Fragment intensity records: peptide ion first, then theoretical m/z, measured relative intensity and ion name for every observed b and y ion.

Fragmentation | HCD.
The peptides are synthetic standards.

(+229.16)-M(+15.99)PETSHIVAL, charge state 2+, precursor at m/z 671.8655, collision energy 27
203.139 2 y2
302.207 1 y3
377.206 2 b1
415.292 1 y4
464.723 86 b6^2
521.265 93 b7^2
570.800 100 b8^2
603.301 1 b3
606.318 66 b9^2
704.349 1 b4
791.381 6 b5
928.440 8 b6
1041.524 3 b7

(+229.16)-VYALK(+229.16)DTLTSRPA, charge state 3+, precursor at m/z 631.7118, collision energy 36
187.108 54 y2
329.239 47 b1
343.209 3 y3
430.241 4 y4
492.302 18 b2
517.344 17 b5^2
531.289 8 y5
563.339 21 b3
574.858 100 b6^2
609.356 9 y9^2
625.381 35 b7^2
644.373 8 y6
665.898 10 y10^2
676.423 10 b4
681.924 24 b8^2
701.417 25 y11^2
732.447 19 b9^2
745.420 60 y7
775.963 18 b10^2
782.948 56 y12^2
860.447 19 y8

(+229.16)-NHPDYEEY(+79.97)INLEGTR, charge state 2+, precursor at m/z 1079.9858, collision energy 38
175.119 32 y1
276.167 5 y2
333.188 48 y3
344.213 100 b1
462.231 10 y4
481.272 75 b2
557.754 12 b7^2
575.315 10 y5
679.269 21 b8^2
689.358 11 y6
693.352 36 b4
792.832 7 b10^2
802.442 6 y7
985.458 9 b6
1114.500 5 b7
1174.514 8 y9
1466.620 24 y11
1678.700 20 y13

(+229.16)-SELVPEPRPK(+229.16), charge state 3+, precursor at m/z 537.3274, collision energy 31
363.745 100 y4^2
376.276 1 y1
446.245 3 b2
473.328 8 y2
476.793 2 y6^2
559.329 6 b3
569.327 3 b8^2
582.869 3 y8^2
647.390 1 y9^2
658.397 16 b4
884.493 32 b6
952.578 2 y6

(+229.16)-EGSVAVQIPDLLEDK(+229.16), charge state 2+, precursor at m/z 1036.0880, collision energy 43
359.213 31 b1
376.276 99 y1
416.234 22 b2
491.303 25 y2
503.266 81 b3
602.335 74 b4
620.345 18 y3
673.372 100 b5
733.429 10 y4
772.440 46 b6
846.513 14 y5
900.499 42 b7
961.540 2 y6
1013.583 6 b8
1058.593 22 y7
1171.677 2 y8
1225.663 1 b10

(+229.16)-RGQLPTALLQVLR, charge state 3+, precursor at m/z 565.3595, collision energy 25
175.119 85 y1
286.179 19 b3^2
342.721 58 b4^2
391.248 25 b5^2
441.772 35 b6^2
477.290 47 b7^2
505.821 42 y9^2
515.330 59 y4
533.832 100 b8^2
590.374 78 b9^2
628.414 71 y5
654.404 89 b10^2
654.904 62 y12^2
684.435 28 b4
703.938 85 b11^2
741.498 42 y6
760.480 59 b12^2
812.535 45 y7
913.583 34 y8
953.573 13 b7
1010.636 82 y9

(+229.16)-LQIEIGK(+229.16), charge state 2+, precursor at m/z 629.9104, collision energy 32
343.254 100 b1
376.276 21 y1
433.297 75 y2
471.313 87 b2
546.381 59 y3
584.397 40 b3
675.424 65 y4
713.440 57 b4
788.508 40 y5
826.524 24 b5
883.545 8 b6
916.567 43 y6

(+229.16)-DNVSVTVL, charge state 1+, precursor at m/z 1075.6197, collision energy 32
345.197 21 b1
459.240 46 b2
558.308 57 b3
645.341 100 b4
744.409 80 b5
845.457 86 b6
944.525 43 b7

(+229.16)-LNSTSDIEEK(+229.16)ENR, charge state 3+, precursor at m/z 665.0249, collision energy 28
289.162 20 y2
573.819 100 y7^2
847.436 40 b6
852.956 20 b11^2

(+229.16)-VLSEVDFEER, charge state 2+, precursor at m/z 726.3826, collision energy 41
175.119 100 y1
304.162 87 y2
329.239 74 b1
433.204 7 y3
442.323 34 b2
529.355 26 b3
562.267 2 y9^2
580.273 99 y4
658.397 57 b4
695.299 7 y5
757.466 11 b5
794.368 13 y6
872.493 64 b6
923.411 4 y7
1010.443 12 y8
1019.561 5 b7
1123.527 15 y9
1148.604 3 b8

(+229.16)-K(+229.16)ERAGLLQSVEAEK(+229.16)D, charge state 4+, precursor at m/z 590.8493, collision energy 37
134.045 7 y1
294.218 3 b1^2
334.215 2 b5^3
358.739 2 b2^2
371.910 6 b6^3
409.604 16 b7^3
436.790 3 b3^2
452.291 95 b8^3
472.308 25 b4^2
481.301 85 b9^3
491.303 77 y2
500.819 4 b5^2
514.324 11 b10^3
557.361 37 b6^2
613.903 54 b7^2
620.345 50 y3
677.932 84 b8^2
691.382 81 y4
716.471 2 b2
721.448 100 b9^2
770.982 19 b10^2
820.425 67 y5
835.504 19 b11^2
871.022 3 b12^2
919.493 8 y6
1006.525 8 y7
1226.798 2 b7

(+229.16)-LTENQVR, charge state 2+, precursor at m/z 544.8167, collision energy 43
175.119 100 y1
274.187 12 y2
343.254 43 b1
402.246 9 y3
444.302 39 b2
516.289 40 y4
573.345 57 b3
645.331 10 y5
687.387 56 b4
746.379 34 y6
815.446 37 b5

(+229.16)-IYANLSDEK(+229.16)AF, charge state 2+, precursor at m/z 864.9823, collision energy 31
343.254 89 b1
506.318 53 b2
577.355 43 b3
594.381 37 y3
691.398 45 b4
723.424 88 y4
746.924 76 b9^2
782.443 73 b10^2
804.482 36 b5
838.451 21 y5
891.514 18 b6
925.483 54 y6
1006.541 78 b7
1038.567 27 y7
1135.583 35 b8
1152.610 51 y8
1223.647 49 y9
1386.710 100 y10